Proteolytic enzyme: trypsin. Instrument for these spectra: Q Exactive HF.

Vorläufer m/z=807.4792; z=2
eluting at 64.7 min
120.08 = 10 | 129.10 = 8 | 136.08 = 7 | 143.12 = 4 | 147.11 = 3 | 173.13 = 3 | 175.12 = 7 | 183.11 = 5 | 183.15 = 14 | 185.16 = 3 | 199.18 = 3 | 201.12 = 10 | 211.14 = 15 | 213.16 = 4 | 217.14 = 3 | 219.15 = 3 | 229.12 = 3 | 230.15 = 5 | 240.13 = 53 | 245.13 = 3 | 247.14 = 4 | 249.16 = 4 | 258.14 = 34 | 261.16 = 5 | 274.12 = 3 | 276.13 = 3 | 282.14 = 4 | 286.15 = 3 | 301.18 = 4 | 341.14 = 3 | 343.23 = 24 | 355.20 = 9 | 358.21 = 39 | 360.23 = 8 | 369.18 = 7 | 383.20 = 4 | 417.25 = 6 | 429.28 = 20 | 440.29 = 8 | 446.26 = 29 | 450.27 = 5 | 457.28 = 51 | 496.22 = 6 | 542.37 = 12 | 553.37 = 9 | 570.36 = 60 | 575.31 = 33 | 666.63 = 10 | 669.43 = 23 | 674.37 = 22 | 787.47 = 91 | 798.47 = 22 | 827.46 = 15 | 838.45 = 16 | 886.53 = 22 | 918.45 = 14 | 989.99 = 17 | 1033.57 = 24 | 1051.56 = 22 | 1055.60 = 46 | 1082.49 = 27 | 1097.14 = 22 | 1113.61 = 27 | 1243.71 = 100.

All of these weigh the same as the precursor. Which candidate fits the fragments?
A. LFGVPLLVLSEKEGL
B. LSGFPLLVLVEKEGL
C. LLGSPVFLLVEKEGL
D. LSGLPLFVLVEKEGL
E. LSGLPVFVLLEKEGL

D

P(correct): 99%
Labelled peaks: imm(F) (120.08); a2+ (173.13); b2-H2O+ (183.11); int(LP-CO) (183.15); int(VL-CO) (185.16); b2+ (201.12); int(LP) (211.14); int(VL) (213.16); int(FV-CO) (219.15); a3+ (230.15); b3-H2O+ (240.13); int(FV) (247.14); b3+ (258.14); int(LF) (261.16); int(SGLP) (355.20); int(PLF) (358.21); int(LFV) (360.23); y4+ (446.26); b5-H2O+ (450.27); int(PLFV) (457.28); int(PLFVL) (570.36); y5+ (575.31); int(PLFVLV) (669.43); y6+ (674.37); y7+ (787.47); prec-H2O++ (798.47); y8+ (886.53); y9+ (1033.57); y11+ (1243.71)